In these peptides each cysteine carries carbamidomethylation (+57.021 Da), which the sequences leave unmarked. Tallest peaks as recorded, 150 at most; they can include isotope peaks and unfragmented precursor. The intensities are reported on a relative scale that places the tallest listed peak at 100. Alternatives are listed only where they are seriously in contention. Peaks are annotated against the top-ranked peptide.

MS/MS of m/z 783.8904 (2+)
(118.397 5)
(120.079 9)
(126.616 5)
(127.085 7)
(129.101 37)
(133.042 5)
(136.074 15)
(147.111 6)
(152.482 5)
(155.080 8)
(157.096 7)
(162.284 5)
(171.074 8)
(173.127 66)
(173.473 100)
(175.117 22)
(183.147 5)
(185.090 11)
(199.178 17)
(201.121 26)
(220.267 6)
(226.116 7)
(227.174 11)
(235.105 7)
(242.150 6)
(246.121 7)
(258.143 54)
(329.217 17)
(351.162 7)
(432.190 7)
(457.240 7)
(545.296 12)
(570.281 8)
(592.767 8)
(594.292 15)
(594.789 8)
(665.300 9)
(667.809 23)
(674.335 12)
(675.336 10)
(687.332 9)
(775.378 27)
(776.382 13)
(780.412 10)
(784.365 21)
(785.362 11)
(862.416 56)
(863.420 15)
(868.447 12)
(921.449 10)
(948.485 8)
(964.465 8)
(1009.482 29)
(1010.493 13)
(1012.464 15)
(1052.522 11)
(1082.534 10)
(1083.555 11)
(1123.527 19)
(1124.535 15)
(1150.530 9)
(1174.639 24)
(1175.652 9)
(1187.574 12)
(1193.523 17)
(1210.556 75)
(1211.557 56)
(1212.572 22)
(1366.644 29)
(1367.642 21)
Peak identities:
Imm-F 120.08
internal-GV-CO 129.10
internal-GV 157.10
a2 173.13
y1 175.12
b2 201.12
internal-FS 235.11
b3 258.14
y4 545.30
y5 674.34
y5 isotope 675.34
b7-H2O 687.33
p-NH3(2+) 775.38
y7 862.42
y7 isotope 863.42
y8 1009.48
y8 isotope 1010.49
y9 1123.53
y9 isotope 1124.54
b11 1150.53
y10-NH3 1193.52
y10 1210.56
y10 isotope 1211.56
y12 1366.64
y12 isotope 1367.64
Putative peptide: SIGVSNFSTEQLER - 99%
Mods: none; Molecular formula: C66H107N19O25; Theoretical neutral mass: 1565.7686 Da; Share of listed intensity explained: 54%; Cleavages seen: 10 of 13; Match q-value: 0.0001; Observed mass: 1565.766 Da; Order not shown by the fragments: S1-I2, S8-T9, L12-E13

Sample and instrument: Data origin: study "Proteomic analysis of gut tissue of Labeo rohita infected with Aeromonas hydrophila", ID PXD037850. Sample from Labeo rohita. Proteomic comparison of intestine tissue of Labeo rohita (rohu) infected with Aeromonas hydrophila versus PBS-injected controls, sampled 48 hours after challenge. Label-free discovery proteomics on four pooled samples per group, with targeted SRM validation. The sample: material: intestine tissue; treatment: vehicle (PBS injection); time: 48 hours post infection. Protease: trypsin. Mass spectrometer Orbitrap Fusion, fragmentation HCD.